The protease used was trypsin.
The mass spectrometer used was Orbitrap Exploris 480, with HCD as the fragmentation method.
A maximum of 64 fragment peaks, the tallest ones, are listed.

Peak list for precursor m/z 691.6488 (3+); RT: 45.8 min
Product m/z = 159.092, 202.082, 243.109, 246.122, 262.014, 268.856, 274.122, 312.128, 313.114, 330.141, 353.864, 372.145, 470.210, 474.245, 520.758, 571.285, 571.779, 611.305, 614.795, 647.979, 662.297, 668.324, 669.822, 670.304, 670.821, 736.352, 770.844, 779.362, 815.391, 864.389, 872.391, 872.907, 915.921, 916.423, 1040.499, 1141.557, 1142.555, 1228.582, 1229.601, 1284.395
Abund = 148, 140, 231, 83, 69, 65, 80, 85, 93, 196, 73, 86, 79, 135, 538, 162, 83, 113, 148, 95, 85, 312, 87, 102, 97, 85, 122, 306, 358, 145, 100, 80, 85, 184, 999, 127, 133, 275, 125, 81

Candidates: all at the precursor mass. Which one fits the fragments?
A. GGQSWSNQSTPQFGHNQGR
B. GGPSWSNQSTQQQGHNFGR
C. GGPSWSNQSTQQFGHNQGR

A, that is, GGQSWSNQSTPQFGHNQGR.

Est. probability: 0.99
Interpreted peaks: y(9) (1040.499), y(9)^2 (520.758), y(7) (815.391), y(6) (668.324), y(14)^2 (779.362), y(11) (1228.582), b(3) (243.109), b(4) (330.141), y(16)^2 M+1 (916.423), y(10)^2 (571.285), y(11)^2 (614.795), imm(W) (159.092), int(SN) (202.082), y(4) (474.245), y(10) M+1 (1142.555), y(10) (1141.557), y(14)-17^2 (770.844), y(5) (611.305), y(12)-17^2 (670.304), y(15)^2 (872.391), b(4)-17 (313.114), y(12)-18^2 (669.822), b(4)-18 (312.128), y(16)^2 (915.921)